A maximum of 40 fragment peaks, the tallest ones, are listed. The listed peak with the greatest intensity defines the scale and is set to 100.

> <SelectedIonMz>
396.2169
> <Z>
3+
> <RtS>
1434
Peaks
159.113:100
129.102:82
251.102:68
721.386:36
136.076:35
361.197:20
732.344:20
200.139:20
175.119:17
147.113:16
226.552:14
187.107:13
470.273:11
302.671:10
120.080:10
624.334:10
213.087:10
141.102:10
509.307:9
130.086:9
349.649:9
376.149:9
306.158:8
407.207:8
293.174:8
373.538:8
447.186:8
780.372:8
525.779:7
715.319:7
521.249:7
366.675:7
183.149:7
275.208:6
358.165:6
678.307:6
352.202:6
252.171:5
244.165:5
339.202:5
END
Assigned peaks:
| m/z | ion |
|---|---|
| 175.119 | y(1) +R |
| 306.158 | y(2) +M |
| 407.207 | y(3) +T |
| 521.249 | y(4) +N |
| 732.344 | y(6) +PN |
| 366.675 | y(6)^2 |
| 715.319 | y(6)-NH3 |
| 358.165 | y(6)-NH3^2 |
| 339.202 | b(3)-NH3 |
| 200.139 | a(2) |
Candidate peptides: {"NIKVPNNTMR": "confident, 99%"}
Modifications: none | Mass error: +0.0 ppm | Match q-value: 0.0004 | From protein: Indolepyruvate oxidoreductase subunit IorA (Ferpe_0303, H9UAA1) | Stretches of unproven order: N1-V4, P5-N6

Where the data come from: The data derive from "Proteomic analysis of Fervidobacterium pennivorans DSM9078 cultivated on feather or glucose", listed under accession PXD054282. This sample is of Fervidobacterium pennivorans DSM 9078 origin. Conditions of this sample: strain: DSM 9078; genome: CP003260. Protein digestion was performed with trypsin. The spectra were recorded on Orbitrap Exploris 480.